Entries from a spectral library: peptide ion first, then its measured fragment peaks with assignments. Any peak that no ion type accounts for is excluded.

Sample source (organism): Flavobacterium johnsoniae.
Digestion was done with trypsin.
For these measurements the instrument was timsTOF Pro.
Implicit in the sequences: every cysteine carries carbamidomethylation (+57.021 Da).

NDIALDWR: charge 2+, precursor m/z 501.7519
343.158 10.2 (b3)
361.195 46.4 (y2)
414.202 4.2 (b4)
459.199 5.5 (y3-NH3)
476.229 10.9 (y3)
589.310 39.4 (y4)
660.350 100.0 (y5)
773.431 23.5 (y6)
Probability correct: 99%

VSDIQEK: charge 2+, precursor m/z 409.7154
276.155 5.2 (y2)
387.191 10.2 (y3-NH3)
404.213 13.0 (y3)
517.296 19.5 (y4)
701.339 6.1 (y6-H2O)
719.353 100.0 (y6)
Probability correct: 99%